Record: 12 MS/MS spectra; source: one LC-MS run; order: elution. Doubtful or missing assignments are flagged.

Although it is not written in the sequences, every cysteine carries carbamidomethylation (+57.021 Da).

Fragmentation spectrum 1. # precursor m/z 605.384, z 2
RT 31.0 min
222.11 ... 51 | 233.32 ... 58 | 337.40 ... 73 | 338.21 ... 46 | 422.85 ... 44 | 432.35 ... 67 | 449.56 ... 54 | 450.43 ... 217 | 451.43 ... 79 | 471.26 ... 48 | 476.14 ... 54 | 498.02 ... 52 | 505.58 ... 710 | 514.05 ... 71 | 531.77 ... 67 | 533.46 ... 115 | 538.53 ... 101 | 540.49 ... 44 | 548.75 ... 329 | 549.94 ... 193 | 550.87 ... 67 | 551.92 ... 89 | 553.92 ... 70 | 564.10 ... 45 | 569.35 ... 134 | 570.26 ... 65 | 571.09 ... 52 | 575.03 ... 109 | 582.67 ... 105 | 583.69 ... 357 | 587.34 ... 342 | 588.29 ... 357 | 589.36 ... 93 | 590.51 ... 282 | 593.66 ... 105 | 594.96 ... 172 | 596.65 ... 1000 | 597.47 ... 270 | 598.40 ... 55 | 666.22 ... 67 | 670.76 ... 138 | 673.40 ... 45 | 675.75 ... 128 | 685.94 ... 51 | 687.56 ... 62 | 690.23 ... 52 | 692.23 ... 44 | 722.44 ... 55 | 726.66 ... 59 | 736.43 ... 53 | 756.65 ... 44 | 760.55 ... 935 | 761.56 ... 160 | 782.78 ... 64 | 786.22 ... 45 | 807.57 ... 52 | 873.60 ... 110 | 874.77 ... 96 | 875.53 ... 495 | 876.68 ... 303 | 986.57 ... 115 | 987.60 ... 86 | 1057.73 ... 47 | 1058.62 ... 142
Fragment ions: y3 +IAK(+6) (337.40), y7 (760.55), y8 +D (875.53), y9^2 +K(+6) (505.58), y10^2 +S (548.75), b4 (450.43), b8 (873.60), b9 +I (986.57), b10 +A (1057.73), b4-H2O (432.35), parent-H2O^2 (596.65), b4 M+1 (451.43), y7 M+1 (761.56), y8 M+1 (876.68), b9 M+1 (987.60)
Peptide call: LSK(+6)DPNIVIAK(+6)
Conf.: 0.99
Other candidates: none in contention
Protein match: Protein disulfide-isomerase A3 (Pdia3, P27773)
Location: 423-433
Organism: Mus musculus

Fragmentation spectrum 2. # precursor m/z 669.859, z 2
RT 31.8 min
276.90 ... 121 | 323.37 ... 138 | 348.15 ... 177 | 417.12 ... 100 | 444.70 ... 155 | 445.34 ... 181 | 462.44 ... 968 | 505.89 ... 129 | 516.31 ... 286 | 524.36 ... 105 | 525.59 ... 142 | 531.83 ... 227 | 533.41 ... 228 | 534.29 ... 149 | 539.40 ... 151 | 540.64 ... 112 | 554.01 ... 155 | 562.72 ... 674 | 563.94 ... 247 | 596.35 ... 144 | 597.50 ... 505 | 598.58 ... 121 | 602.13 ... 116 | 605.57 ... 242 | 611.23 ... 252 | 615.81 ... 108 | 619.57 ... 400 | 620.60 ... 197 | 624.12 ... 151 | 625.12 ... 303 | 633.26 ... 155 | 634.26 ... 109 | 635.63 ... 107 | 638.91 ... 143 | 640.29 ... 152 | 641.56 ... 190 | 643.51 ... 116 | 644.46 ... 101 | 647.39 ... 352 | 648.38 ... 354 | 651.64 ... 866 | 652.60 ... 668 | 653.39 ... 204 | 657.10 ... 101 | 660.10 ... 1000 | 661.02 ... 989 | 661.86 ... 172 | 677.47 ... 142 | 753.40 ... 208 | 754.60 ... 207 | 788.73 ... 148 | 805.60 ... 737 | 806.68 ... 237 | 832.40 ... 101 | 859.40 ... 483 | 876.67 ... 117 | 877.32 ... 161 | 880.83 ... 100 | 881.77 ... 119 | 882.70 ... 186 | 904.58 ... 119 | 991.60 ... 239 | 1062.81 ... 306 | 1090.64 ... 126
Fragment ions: y4 (462.44), y5 +A (533.41), y7 +GS (677.47), y8 +Q (805.60), y9 +V (904.58), y10 +S (991.60), y11 +A (1062.81), b5-H2O or y5-NH3 (516.31)
Peptide call: YIASVQGSAPSPR(+6)
Conf.: 0.99
Other candidates: none in contention
Protein match: E3 SUMO-protein ligase RanBP2 (Ranbp2, Q9ERU9)
Location: 11-23
Organism: Mus musculus

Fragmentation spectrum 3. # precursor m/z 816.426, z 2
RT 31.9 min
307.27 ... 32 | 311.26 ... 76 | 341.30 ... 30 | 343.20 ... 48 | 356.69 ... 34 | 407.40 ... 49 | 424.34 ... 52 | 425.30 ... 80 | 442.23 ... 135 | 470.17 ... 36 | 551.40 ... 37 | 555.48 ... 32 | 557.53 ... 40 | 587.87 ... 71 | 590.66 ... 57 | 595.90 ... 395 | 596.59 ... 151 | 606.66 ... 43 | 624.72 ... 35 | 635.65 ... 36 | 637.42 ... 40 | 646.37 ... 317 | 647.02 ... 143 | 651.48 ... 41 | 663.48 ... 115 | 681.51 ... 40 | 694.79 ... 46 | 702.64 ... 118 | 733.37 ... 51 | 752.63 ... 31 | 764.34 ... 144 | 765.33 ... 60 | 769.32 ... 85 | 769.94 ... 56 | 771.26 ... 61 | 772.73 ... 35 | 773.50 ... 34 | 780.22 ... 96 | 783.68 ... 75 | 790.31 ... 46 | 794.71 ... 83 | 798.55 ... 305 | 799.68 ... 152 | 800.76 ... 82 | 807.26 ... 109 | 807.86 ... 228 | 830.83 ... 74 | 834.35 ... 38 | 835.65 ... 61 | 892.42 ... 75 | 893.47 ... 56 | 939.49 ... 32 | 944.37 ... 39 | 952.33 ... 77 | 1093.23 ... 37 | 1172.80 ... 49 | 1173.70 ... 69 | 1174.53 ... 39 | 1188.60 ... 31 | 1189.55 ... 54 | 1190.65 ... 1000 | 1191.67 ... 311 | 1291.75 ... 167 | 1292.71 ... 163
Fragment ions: y3 +GPK(+6) (307.27), y7 (663.48), y8 +T (764.34), y10 +GA (892.42), y13 +PNS (1190.65), y13^2 (595.90), y14 +T (1291.75), y14^2 (646.37), b3 +LNI (341.30), b4 +T (442.23), b4-H2O (424.34), b4-NH3 (425.30), b8-NH3 (780.22), parent-H2O^2 (807.26), y8 M+1 (765.33), y13 M+1 (1191.67), y14 M+1 (1292.71)
Peptide call: LNITPNSGATGNNAGPK(+6)
Conf.: 0.99
Other candidates: none in contention
Protein match: Protein NDRG1 (Ndrg1, Q62433)
Location: 372-388
Organism: Mus musculus

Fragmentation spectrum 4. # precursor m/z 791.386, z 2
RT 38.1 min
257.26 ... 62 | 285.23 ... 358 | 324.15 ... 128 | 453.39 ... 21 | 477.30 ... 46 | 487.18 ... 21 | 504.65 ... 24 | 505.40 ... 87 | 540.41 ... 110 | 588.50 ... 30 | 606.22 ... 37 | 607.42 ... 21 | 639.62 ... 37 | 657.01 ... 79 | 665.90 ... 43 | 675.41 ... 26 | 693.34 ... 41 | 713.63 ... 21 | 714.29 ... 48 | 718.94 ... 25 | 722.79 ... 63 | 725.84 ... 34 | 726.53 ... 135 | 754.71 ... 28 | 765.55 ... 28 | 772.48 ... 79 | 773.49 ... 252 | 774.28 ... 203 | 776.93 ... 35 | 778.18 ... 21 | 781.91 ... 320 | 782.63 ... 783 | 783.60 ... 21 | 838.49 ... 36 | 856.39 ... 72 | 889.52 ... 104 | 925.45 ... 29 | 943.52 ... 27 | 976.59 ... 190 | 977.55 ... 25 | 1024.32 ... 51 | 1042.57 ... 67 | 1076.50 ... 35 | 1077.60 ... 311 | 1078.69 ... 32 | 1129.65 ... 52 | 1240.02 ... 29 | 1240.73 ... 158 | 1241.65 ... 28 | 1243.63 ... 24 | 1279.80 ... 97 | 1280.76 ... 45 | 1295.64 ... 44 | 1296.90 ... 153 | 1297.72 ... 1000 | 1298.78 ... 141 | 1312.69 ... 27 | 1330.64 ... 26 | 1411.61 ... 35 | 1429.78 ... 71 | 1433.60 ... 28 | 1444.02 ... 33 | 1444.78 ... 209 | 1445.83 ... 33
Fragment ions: y4 (453.39), y5 +S (540.41), y7 +SV (726.53), y8 +Y (889.52), y9 +S (976.59), y10 +T (1077.60), y11 +Y (1240.73), y12 +G (1297.72), y13 +F (1444.78), b2 +HF (285.23), b4 +GY (505.40), b5 +T (606.22), b6 +S (693.34), b7 +Y (856.39), b8 +S (943.52), b9 +V (1042.57), b10 +S (1129.65), b11 +N (1243.63), b12 +S (1330.64), b13 +V (1429.78), y12-H2O (1279.80), b3-H2O (324.15), b6-H2O (675.41), b7-H2O (838.49), b8-H2O (925.45), b12-H2O (1312.69), a2 (257.26), a4 (477.30), parent-H2O^2 (782.63), y9 M+1 (977.55), y10 M+1 (1078.69), y11 M+1 (1241.65), y12 M+1 (1298.78), y13 M+1 (1445.83)
Peptide call: HFGYTSYSVSNSVK(+6)
Conf.: 0.99
Other candidates: none in contention
Protein match: Cathepsin B (Ctsb, P10605)
Location: 224-237
Organism: Mus musculus

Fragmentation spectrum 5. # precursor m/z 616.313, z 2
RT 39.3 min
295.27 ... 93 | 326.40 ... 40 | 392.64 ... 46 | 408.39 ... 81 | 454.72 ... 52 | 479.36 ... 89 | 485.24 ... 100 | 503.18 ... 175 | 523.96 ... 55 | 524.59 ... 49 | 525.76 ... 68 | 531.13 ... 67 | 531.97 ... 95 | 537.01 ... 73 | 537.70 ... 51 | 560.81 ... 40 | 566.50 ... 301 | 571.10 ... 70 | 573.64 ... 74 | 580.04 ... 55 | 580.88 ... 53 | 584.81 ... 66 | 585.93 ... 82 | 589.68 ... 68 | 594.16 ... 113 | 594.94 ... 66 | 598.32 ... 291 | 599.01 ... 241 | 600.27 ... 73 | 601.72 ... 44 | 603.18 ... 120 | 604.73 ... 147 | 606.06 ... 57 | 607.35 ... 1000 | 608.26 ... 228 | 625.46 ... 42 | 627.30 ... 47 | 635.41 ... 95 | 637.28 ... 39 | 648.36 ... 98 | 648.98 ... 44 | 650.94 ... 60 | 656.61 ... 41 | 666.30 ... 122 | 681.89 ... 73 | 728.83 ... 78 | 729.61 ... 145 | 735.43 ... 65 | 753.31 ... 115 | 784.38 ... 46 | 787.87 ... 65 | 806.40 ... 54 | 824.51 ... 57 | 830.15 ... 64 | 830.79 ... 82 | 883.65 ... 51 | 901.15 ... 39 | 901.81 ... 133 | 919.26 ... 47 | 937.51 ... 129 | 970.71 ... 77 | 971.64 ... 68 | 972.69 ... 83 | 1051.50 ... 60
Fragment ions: y2 +NR(+6) (295.27), y3 +L (408.39), y4 +A (479.36), y5 +S (566.50), y6 +Y (729.61), y7 +T (830.79), y8 +A (901.81), y9 +A (972.69), b6 (503.18), b7 +Y (666.30), b8 +S (753.31), b9 +A (824.51), b10 +L (937.51), b11 +N (1051.50), y8-H2O (883.65), b6-H2O (485.24), b7-H2O (648.36), b8-H2O (735.43), b9-H2O (806.40), parent-H2O^2 (607.35)
Peptide call: GAMAATYSALNR(+6)
Conf.: 0.99
Other candidates: none in contention
Protein match: Ribosomal protein S6 kinase alpha-3 (Rps6ka3, P18654)
Location: 701-712
Organism: Mus musculus

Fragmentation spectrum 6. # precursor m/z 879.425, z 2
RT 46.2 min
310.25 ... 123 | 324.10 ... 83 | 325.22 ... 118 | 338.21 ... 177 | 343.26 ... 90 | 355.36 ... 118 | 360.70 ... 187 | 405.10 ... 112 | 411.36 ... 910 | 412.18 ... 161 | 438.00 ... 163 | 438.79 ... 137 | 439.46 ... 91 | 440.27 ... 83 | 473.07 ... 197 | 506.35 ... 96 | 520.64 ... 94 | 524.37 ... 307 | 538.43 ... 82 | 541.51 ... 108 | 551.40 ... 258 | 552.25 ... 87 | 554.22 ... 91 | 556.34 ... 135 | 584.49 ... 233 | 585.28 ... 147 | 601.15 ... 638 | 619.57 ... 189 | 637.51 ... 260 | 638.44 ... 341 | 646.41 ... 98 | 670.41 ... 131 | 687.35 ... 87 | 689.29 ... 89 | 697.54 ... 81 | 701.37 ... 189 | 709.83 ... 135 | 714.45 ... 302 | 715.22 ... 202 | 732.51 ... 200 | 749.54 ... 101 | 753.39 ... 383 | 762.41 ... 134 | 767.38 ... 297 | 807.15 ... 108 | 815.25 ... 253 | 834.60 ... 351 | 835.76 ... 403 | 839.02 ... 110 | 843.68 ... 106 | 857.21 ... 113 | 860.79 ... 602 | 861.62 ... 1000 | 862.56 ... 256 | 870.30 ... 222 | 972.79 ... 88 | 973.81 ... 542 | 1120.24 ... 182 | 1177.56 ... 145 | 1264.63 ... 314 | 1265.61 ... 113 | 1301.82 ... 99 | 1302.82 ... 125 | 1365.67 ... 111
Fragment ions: y3 +GQK(+6) (338.21), y4 +T (439.46), y5 +V (538.43), y6 +Y (701.37), y7 +N (815.25), y9 +GT (973.81), y11 +GF (1177.56), y12 +S (1264.63), y13 +T (1365.67), y15^2 +SA (762.41), b7 (638.44), b8-H2O (767.38), parent-H2O^2 (870.30), y12 M+1 (1265.61)
Peptide call: YASATSGFGTNYVTGQK(+6)
Conf.: 0.99
Other candidates: none in contention
Protein match: 3-keto-steroid reductase/17-beta-hydroxysteroid dehydrogenase 7 (Hsd17b7, O88736)
Location: 285-301
Organism: Mus musculus

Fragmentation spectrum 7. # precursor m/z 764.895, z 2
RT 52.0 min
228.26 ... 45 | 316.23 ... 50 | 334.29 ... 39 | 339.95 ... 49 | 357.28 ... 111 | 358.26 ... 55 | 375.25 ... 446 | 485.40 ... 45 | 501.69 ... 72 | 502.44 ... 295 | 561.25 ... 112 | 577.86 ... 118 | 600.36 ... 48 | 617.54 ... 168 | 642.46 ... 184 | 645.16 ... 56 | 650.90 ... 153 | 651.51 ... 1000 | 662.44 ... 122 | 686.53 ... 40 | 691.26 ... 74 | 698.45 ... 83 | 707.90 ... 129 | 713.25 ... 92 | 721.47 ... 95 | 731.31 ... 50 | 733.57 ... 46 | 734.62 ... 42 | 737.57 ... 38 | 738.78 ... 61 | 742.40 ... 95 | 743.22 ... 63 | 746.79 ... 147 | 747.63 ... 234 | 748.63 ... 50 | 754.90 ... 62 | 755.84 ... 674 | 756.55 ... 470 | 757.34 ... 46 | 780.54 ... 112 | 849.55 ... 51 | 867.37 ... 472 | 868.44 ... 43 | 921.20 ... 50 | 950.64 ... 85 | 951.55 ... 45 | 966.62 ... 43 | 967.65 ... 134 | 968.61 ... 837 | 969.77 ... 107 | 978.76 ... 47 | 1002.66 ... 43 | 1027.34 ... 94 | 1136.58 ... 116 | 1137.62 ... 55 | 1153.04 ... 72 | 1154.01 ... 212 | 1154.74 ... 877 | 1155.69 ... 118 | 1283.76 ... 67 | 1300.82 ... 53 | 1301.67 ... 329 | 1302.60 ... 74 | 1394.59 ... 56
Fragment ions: y4 (502.44), y5 +D (617.54), y6 +Y (780.54), y7 +S (867.37), y8 +T (968.61), y9 +W (1154.74), y9^2 (577.86), y10 +F (1301.67), y10^2 (651.51), y11^2 +L (707.90), b2 +NL (228.26), b3 +F (375.25), b4 +W (561.25), b5 +T (662.44), y4-NH3 (485.40), y5-NH3 (600.36), y7-H2O (849.55), y8-H2O (950.64), y9-H2O (1136.58), y10-H2O (1283.76), y10-H2O^2 (642.46), b3-H2O (357.28), a6 (721.47), parent-H2O^2 (755.84), y7 M+1 (868.44), y8 M+1 (969.77), y9 M+1 (1155.69), y10 M+1 (1302.60)
Peptide call: NLFWTSYDTNK(+6)K(+6)
Conf.: 0.99
Other candidates: none in contention
Protein match: Prolow-density lipoprotein receptor-related protein 1 (Lrp1, Q91ZX7)
Location: 1672-1683
Organism: Mus musculus

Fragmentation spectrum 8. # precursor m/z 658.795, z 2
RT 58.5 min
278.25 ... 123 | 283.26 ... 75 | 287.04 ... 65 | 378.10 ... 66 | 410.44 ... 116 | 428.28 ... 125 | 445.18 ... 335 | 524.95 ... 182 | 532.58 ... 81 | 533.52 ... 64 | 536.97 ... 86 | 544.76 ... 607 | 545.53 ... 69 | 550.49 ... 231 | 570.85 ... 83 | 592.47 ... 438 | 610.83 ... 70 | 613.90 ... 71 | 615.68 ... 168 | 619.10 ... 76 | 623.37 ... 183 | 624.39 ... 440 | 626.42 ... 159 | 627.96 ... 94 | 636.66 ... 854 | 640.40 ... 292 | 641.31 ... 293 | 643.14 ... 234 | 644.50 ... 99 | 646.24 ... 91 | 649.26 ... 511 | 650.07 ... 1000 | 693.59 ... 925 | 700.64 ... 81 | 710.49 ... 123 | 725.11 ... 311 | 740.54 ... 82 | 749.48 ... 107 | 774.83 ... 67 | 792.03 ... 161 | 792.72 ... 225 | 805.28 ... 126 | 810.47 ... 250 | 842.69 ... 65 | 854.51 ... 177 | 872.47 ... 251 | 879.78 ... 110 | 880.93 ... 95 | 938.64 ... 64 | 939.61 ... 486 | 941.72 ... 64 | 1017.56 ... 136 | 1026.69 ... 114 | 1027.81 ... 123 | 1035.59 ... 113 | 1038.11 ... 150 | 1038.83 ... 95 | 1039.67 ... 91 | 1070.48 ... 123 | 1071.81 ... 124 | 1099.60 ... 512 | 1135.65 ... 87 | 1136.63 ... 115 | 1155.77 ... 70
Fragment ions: y3 +YTR(+6) (445.18), y4 +F (592.47), y5 +T (693.59), y6 +V (792.72), y7 +F (939.61), y8 +C (1099.60), y8^2 (550.49), b3 +GCC (378.10), b5 +FV (624.39), b7 +TF (872.47), b8 +Y (1035.59), b9 +T (1136.63), y3-NH3 (428.28), b7-H2O (854.51), b8-H2O (1017.56), parent-H2O^2 (650.07)
Peptide call: GCCFVTFYTR(+6)
Conf.: 0.99
Other candidates: none in contention

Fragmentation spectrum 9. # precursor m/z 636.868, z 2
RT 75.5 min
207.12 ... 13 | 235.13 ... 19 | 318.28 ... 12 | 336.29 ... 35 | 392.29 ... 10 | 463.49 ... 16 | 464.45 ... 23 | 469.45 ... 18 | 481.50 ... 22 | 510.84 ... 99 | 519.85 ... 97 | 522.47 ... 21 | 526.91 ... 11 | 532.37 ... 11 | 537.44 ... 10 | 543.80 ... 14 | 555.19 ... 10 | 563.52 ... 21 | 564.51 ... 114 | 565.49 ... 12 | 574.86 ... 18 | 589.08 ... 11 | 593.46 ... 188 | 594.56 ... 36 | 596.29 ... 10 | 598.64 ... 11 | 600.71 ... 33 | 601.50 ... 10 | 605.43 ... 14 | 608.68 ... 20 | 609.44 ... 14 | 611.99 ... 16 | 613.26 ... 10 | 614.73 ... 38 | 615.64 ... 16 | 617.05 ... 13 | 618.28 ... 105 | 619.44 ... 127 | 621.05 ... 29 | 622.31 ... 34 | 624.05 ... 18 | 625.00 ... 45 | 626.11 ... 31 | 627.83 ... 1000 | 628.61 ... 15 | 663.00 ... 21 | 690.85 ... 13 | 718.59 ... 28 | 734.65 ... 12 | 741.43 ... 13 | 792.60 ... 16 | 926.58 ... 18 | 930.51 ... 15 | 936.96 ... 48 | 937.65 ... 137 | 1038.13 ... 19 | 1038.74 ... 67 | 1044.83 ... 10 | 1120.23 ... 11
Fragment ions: y5 (481.50), y9 (937.65), y10 +T (1038.74), y10^2 (519.85), y11^2 +F (593.46), b3 +SFT (336.29), y5-NH3 (464.45), y10-H2O^2 (510.84), parent-H2O^2 (627.83)
Peptide call: SFTPVFLGSALK(+6)
Conf.: 0.99
Other candidates: none in contention
Protein match: Elongation factor G, mitochondrial (Gfm1, Q8K0D5)
Location: 292-303
Organism: Mus musculus

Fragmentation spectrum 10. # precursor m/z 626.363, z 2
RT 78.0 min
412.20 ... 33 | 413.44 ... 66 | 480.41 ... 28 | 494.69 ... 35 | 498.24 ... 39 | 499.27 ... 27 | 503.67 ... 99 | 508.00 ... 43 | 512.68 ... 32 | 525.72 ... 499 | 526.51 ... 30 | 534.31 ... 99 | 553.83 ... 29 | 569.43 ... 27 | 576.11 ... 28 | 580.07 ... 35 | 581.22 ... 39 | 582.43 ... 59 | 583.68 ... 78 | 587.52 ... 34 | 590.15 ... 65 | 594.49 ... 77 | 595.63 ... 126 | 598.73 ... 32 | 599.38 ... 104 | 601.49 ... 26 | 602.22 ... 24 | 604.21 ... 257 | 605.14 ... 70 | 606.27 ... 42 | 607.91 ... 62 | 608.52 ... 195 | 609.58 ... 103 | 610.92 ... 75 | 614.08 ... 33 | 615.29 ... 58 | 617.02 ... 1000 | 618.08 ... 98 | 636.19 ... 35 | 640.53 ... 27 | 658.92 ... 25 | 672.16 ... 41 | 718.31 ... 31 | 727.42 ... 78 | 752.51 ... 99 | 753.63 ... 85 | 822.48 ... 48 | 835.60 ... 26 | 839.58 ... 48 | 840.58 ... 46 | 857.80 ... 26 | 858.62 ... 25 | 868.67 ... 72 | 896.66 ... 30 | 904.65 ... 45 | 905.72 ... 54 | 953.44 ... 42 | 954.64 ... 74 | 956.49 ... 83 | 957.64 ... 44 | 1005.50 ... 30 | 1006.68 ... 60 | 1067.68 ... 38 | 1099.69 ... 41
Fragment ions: y3 +PYK(+6) (413.44), y4 +W (599.38), y5 +Q (727.42), y7 +NL (954.64), y8 +L (1067.68), y8^2 (534.31), b5 (525.72), b7 +QW (839.58), b9 +PY (1099.69), parent-H2O^2 (617.02)
Peptide call: AILNLQWPYK(+6)
Conf.: 0.99
Other candidates: none in contention
Protein match: Integrin alpha-V (Itgav, P43406)
Location: 823-832
Organism: Mus musculus

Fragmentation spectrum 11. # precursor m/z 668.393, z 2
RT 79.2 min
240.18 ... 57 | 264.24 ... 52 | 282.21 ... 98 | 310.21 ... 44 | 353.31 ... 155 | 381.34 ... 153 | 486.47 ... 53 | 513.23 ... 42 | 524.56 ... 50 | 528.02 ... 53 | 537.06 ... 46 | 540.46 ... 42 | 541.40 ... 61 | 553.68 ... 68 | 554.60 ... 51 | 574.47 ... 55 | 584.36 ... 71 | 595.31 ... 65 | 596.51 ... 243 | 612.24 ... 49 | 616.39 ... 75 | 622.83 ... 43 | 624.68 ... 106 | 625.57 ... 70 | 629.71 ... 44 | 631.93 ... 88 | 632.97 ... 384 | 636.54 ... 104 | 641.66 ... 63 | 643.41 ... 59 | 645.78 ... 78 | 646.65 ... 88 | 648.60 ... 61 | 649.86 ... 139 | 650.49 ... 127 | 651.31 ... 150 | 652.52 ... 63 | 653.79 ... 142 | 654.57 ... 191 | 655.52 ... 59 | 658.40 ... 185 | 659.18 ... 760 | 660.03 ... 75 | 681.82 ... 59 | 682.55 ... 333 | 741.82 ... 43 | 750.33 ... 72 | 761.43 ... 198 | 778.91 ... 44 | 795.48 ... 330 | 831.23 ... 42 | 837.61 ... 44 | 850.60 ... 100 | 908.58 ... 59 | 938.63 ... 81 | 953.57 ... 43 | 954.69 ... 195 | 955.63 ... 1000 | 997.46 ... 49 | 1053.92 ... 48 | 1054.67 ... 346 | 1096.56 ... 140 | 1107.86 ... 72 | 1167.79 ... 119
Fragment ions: y2 +SK(+6) (240.18), y4 +FV (486.47), y6 +PV (682.55), y7 +L (795.48), y8 +C (955.63), y9 +V (1054.67), y9^2 (528.02), y10 +L (1167.79), y11^2 +P (632.97), b3 +APL (282.21), b4 +V (381.34), b5 +C (541.40), b6 +L (654.57), b8 +PV (850.60), b10 +FV (1096.56), y8-NH3 (938.63), b3-H2O (264.24), b6-H2O (636.54), a4 (353.31), parent-H2O^2 (659.18), b6 M+1 (655.52)
Peptide call: APLVCLPVFVSK(+6)
Conf.: 0.99
Other candidates: none in contention

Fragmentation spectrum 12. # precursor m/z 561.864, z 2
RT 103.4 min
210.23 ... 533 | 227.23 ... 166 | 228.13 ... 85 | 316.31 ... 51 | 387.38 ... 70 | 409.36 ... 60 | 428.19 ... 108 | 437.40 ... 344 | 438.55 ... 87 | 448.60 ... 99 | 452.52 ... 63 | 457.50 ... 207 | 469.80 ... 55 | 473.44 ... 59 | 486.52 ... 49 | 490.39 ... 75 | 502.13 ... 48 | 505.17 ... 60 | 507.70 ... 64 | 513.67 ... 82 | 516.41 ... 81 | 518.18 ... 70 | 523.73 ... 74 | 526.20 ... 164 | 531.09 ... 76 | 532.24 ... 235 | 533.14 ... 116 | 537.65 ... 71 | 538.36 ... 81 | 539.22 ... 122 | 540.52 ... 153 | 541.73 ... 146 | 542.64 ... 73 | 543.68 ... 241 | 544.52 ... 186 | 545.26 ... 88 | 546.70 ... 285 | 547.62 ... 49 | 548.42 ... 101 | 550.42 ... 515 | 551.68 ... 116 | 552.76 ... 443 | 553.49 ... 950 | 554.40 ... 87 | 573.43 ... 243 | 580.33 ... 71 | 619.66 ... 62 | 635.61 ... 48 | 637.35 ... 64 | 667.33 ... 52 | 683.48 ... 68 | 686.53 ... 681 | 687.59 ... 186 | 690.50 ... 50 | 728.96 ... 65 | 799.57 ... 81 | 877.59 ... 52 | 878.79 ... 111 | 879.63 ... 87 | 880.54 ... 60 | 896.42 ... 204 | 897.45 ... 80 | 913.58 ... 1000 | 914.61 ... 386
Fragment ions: y2 +GK(+6) (210.23), y6 (686.53), b2 +LL (227.23), b4 +LP (437.40), b7 +K(+6)EV (799.57), b8 +N (913.58), b8^2 (457.50), b6-NH3 (683.48), a4 (409.36), parent-H2O^2 (552.76), b4 M+1 (438.55), y6 M+1 (687.59), b8 M+1 (914.61)
Peptide call: LLLPK(+6)EVNGK(+6)
Conf.: 0.70
Other candidates: another sequence or form, probability 0.30

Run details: The sample was taken from Mus musculus. Sample conditions: strain: TtT/GF; material: cultured cells; silac mix: vehicle (light) and SB431542 TGFβ receptor I inhibitor (heavy); fraction: fraction 15. Enzyme used for proteolysis: trypsin. Tandem mass spectra were obtained on LTQ Orbitrap. Fragments were measured at unit resolution, so match them within 0.5 m/z.